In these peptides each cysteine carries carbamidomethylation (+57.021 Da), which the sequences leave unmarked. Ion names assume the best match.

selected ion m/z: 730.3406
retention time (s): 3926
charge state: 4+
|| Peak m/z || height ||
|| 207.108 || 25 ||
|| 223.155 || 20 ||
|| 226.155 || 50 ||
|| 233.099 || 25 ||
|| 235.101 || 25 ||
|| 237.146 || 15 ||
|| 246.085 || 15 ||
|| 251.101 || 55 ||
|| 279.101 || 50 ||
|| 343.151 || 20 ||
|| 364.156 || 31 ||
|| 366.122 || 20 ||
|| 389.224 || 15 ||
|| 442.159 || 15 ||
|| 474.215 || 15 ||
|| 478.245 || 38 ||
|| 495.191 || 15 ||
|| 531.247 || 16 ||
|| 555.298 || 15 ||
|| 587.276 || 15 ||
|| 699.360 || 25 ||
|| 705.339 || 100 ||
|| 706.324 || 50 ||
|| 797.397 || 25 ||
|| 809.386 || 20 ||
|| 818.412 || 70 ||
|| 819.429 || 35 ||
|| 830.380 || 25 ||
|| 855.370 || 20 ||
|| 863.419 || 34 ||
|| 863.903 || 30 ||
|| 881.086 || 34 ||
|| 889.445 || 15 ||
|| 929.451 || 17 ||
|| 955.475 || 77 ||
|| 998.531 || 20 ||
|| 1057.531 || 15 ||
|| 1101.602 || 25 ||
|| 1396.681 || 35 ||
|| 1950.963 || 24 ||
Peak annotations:
  226.155 int. PK
  251.101 a2+
  279.101 b2+
  442.159 b3+
  478.245 y9++
  555.298 int. PKPTM
  705.339 y7+
  797.397 y21+++
  818.412 y8+
  863.419 y16++
  955.475 y9+
  1057.531 y19++
  1396.681 y13+
  1950.963 y18+
Suggested sequence: YDYSFEYPKPTMPNMVHIGGINCGK (prob. 90%)
Molecular formula: C131H192N32O38S3; Precursor error: +3.3 ppm; Backbone bonds with an ion: 10 of 24; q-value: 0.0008; Precursor neutral mass: 2917.333 Da; Order taken from the database: Y1-D2, F5-E6, P8-K9, P10-M12, P13-V16, G19-K25

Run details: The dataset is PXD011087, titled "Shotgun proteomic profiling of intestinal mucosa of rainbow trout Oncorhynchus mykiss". Sample from Oncorhynchus mykiss. Cleavage enzyme: trypsin. The mass spectrometer was TripleTOF 5600.